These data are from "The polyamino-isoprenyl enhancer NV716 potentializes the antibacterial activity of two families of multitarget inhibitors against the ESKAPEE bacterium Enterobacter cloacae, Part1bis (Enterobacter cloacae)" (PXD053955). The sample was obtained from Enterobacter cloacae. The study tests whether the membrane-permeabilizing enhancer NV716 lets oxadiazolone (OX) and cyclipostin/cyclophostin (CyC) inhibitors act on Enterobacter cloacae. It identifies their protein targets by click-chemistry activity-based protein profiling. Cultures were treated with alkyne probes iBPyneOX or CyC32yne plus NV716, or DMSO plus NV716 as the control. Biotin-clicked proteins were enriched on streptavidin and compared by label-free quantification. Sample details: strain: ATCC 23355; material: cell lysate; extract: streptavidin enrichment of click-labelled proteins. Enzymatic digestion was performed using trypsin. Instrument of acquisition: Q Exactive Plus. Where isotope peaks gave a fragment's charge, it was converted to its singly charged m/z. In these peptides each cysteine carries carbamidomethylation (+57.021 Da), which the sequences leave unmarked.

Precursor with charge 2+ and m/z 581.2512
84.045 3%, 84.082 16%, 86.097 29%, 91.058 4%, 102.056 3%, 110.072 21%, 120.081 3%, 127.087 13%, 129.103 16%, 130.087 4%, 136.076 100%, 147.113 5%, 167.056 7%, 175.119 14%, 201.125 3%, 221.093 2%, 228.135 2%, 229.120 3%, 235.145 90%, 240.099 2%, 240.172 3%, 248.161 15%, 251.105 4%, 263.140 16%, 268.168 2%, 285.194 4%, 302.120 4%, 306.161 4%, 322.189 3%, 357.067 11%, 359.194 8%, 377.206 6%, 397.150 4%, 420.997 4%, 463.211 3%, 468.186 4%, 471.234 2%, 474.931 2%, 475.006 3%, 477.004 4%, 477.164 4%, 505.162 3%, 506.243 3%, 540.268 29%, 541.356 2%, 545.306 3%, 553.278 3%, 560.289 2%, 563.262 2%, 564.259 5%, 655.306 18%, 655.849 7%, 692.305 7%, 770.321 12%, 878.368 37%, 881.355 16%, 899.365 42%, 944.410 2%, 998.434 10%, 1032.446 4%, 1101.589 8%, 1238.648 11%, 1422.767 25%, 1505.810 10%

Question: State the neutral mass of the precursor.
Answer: 1160.488 Da = 2 × (m/z − 1.00728).

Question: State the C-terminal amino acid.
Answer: Lysine (K)

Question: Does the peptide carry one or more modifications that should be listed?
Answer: Yes, this peptide has deamidation on N5.

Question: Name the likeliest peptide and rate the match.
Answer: YVEDN(deam)YETK, 99%

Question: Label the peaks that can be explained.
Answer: immonium E-H2O (84.045), immonium K-NH3 (84.082), immonium E (102.056), y1-H2O (129.103), y1-NH3 (130.087), immonium Y (136.076), y1 (147.113), VE-CO internal (201.125), VE internal (229.120), a2 (235.145), y2 (248.161), b2 (263.140), y3-H2O (359.194), y3 (377.206), y4 (540.268), y6 (770.321), y7-H2O (881.355), y7 (899.365), y8 (998.434)

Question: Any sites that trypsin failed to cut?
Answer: Zero.

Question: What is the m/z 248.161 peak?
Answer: At m/z 248.161: y2, corresponding to the last 2 residues (TK), charge 1+.

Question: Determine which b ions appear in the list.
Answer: b2.

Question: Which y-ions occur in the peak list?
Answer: y1, y2, y3, y4, y6, y7 and y8.